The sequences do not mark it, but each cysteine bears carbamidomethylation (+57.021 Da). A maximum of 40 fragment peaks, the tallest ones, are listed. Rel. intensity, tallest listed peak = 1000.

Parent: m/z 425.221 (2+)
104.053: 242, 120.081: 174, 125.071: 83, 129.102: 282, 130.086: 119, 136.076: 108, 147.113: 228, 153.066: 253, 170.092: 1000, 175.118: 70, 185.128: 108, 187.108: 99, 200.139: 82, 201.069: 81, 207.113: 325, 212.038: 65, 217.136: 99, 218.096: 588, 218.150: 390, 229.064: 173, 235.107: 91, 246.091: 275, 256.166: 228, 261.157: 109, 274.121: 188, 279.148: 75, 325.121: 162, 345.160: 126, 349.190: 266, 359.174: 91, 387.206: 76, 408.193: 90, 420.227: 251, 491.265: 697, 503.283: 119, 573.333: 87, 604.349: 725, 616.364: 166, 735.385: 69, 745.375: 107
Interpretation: NMLAAMAK [almost certain, 99%]
Mods: none
Formula: C35H64N10O10S2
Explained intensity: 61%
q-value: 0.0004
Protein: Sec translocon accessory complex subunit YajC (yajC, A0AAW9D2A8)
Species: Burkholderia thailandensis
Observed mass: 848.427 Da
Interpreted peaks: [(147.113, "y1"), (218.150, "y2"), (349.190, "y3"), (420.227, "y4"), (491.265, "y5"), (604.349, "y6"), (735.385, "y7"), (246.091, "b2"), (359.174, "b3"), (129.102, "y1-H2O"), (130.086, "y1-NH3"), (200.139, "y2-H2O"), (229.064, "b2-NH3"), (218.096, "a2"), (185.128, "internal LA"), (256.166, "internal LAA"), (274.121, "internal AAM"), (345.160, "internal AAMA"), (387.206, "internal MLAA"), (104.053, "imm M")]

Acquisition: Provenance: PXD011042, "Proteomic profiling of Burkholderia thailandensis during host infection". The study covers Homo sapiens and Burkholderia thailandensis. The sample: extract: total lysate (input); fraction: gel band 10. Enzyme: trypsin. Instrument = Q Exactive.